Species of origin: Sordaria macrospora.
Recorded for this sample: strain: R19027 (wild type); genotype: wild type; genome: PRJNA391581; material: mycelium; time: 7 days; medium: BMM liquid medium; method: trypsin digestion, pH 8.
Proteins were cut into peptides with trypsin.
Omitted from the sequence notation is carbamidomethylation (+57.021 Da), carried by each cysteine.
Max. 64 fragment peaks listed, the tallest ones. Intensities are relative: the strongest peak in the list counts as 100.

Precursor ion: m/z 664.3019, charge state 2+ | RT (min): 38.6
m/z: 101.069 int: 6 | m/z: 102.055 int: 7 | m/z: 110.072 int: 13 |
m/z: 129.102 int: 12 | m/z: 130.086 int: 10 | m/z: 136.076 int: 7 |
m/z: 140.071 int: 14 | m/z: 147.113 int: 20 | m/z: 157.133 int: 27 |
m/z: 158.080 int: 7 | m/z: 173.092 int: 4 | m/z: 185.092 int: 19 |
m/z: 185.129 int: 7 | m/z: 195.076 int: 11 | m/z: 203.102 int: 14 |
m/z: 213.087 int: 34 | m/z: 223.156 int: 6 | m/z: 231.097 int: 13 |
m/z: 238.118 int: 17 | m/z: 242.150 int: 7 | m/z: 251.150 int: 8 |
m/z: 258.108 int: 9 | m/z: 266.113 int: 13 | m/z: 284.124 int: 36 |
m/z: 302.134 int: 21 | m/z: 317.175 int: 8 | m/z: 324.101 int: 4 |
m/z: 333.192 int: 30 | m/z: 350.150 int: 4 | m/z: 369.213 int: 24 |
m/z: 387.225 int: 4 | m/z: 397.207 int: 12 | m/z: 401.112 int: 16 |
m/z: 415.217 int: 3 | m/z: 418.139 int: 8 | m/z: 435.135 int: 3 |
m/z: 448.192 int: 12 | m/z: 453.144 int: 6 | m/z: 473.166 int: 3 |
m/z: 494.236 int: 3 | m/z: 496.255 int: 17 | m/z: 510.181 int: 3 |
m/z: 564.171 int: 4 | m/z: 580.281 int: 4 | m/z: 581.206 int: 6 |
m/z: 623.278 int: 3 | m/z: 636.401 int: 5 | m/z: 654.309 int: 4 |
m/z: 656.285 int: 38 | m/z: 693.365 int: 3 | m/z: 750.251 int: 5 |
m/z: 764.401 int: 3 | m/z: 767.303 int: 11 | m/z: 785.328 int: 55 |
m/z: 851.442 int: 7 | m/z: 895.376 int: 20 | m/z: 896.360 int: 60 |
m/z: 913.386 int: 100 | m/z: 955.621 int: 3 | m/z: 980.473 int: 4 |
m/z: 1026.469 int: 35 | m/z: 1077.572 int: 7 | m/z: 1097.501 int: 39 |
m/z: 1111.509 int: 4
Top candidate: ETAIQECYWK 99%
Modifications: only the fixed ones
Elemental formula: C59H86N14O19S
Precursor mass error: -1.6 ppm
Explained intensity: 76%
Bond coverage: 8 of 9
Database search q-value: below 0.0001
Measured neutral mass: 1326.589 Da
Marked peaks: {"Q immonium": 101.069, "a1": 102.055, "y1-H2O": 129.102, "y1-NH3": 130.086, "Y immonium": 136.076, "y1": 147.113, "int. AI-CO": 157.133, "int. TA": 173.092, "int. AI": 185.129, "a2": 203.102, "b2-H2O": 213.087, "b2": 231.097, "int. IQ": 242.150, "int. QE": 258.108, "b3-H2O": 284.124, "b3": 302.134, "int. CY": 324.101, "y2": 333.192, "int. YW": 350.150, "a4": 387.225, "b4-H2O": 397.207, "b4": 415.217, "int. QEC": 418.139, "int. ECY-H2O": 435.135, "y6-H2O++": 448.192, "int. ECY": 453.144, "y3": 496.255, "int. CYW": 510.181, "int. QECY": 581.206, "b6-H2O": 654.309, "y4": 656.285, "y5": 785.328, "y6-H2O": 895.376, "y6-NH3": 896.360, "y6": 913.386, "y7": 1026.469, "y8": 1097.501}